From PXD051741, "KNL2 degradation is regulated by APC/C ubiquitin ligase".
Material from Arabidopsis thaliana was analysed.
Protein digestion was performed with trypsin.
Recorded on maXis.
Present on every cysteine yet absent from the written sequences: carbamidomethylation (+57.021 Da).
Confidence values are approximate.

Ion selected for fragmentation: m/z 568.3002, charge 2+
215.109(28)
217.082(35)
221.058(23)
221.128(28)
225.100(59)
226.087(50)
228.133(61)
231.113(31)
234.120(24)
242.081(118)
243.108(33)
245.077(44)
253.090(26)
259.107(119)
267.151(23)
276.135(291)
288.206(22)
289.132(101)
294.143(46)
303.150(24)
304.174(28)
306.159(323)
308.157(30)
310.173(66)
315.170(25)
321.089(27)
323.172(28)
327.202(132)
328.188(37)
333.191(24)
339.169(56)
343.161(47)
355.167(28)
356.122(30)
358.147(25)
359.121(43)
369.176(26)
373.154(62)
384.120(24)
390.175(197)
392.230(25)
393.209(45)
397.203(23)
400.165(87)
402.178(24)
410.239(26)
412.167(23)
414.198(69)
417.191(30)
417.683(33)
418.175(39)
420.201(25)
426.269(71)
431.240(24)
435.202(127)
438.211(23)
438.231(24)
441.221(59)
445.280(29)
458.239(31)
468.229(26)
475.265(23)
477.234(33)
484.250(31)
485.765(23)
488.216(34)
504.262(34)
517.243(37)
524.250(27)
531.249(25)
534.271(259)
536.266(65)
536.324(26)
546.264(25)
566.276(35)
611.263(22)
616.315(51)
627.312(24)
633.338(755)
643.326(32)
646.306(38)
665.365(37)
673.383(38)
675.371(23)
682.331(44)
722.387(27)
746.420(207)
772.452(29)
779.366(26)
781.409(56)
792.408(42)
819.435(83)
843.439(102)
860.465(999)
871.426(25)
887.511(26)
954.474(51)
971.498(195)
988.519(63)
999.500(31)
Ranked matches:
- FQNIVVEMR (near certain)
Molecular formula: C50H82N14O14S
Mass error: +0.2 ppm
Matched intensity: 62%
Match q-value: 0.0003
Interpreted peaks:
ion	m/z
y2 +MR	306.159
y3 +E	435.202
y4 +V	534.271
y5 +V	633.338
y6 +I	746.420
y7 +N	860.465
y8 +Q	988.519
b2 +FQ	276.135
b3 +N	390.175
y2-NH3	289.132
y3-H2O	417.191
y3-NH3	418.175
y4-NH3	517.243
y5-NH3	616.315
y7-NH3	843.439
y8-NH3	971.498
y8-H2O++	485.765
b2-NH3	259.107
b3-NH3	373.154
int(NI)	228.133
int(QN)	243.108
int(NIV)	327.202
int(VVE)	328.188
int(NIVV)	426.269